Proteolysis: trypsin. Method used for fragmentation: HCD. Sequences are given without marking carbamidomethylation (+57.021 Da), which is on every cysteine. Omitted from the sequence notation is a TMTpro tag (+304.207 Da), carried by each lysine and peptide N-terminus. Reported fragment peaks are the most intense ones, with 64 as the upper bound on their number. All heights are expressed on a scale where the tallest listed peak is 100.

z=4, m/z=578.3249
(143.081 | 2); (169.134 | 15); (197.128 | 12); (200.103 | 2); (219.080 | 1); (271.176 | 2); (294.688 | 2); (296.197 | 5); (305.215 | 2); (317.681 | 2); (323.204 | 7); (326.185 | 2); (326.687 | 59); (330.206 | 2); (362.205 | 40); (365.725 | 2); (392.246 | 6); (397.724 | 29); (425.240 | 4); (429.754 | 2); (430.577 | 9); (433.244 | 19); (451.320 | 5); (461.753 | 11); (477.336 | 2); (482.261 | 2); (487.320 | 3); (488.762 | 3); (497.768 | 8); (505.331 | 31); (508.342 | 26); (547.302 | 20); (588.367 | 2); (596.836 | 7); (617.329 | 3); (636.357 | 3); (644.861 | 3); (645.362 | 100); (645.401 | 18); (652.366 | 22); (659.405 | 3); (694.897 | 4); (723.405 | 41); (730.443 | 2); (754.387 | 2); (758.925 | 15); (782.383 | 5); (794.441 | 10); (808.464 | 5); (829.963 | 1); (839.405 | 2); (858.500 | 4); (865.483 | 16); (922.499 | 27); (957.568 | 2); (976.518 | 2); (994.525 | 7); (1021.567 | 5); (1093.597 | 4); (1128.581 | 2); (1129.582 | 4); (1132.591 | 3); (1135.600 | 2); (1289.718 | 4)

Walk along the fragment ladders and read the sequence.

For the precursor at m/z 578.3249 in charge state 4+, the neutral mass is 2309.270 Da.

y series | from C-terminus | start H2O + H+ (19.018):
y1 451.320: +432.302 = K(+304.21)
y2 508.342: +57.022 = G
y3 645.401: +137.059 = H
y4 808.464: +163.063 = Y
y? 994.525: +186.061 = maybe W, or A + D, or E + G; order not shown
y? 1093.597: +99.072 = V
y? 1289.718: +196.121 = maybe P + V; order not shown
What is left from the last y ion to MH+: 1020.56 = a gap, left open

For the b series, read from the N-terminus and start from a proton (1.007):
b1 392.246: +391.239 = S with the terminal +304.21
b2 505.331: +113.085 = L/I
b3 652.366: +147.035 = M(+15.99)
b4 723.405: +71.039 = A
b5 794.441: +71.036 = A
b6 865.483: +71.042 = A
b7 922.499: +57.016 = G
b8 1021.567: +99.068 = V

Partial sequence: SLM[Oxidation]AAAGV{196.121}V{186.061}YHGK. L is written for L/I.

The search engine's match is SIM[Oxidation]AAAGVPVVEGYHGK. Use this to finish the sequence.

196.121 = PV (calculated 196.121)
186.061 = EG (calculated 186.064)
Calculated mass 2309.270 Da; observed 2309.270 Da.

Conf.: very high, 99%
Peaks accounted for: {"451.32": "y1", "508.34": "y2", "645.40": "y3", "323.20": "y3²⁺", "808.46": "y4", "433.24": "y5²⁺", "994.53": "y6", "497.77": "y6²⁺", "1093.60": "y7", "547.30": "y7²⁺", "596.84": "y8²⁺", "1289.72": "y9", "645.36": "y9²⁺", "430.58": "y9³⁺", "694.90": "y10²⁺", "758.93": "y12²⁺", "829.96": "y14²⁺", "392.25": "b1", "505.33": "b2", "652.37": "b3", "723.41": "b4", "794.44": "b5", "865.48": "b6", "922.50": "b7", "1021.57": "b8", "976.52": "y6-H2O", "488.76": "y6-H2O²⁺", "636.36": "y9-H2O²⁺", "487.32": "b2-H2O", "588.37": "b3-CH4SO", "659.41": "b4-CH4SO", "730.44": "b5-CH4SO", "858.50": "b7-CH4SO", "957.57": "b8-CH4SO", "477.34": "a2", "143.08": "internal AA", "169.13": "internal VP-CO", "197.13": "internal VP", "200.10": "internal AAG", "219.08": "internal M[Oxidation]A", "296.20": "internal VPV", "425.24": "internal PVVE", "482.26": "internal PVVEG", "305.22": "intact tag"}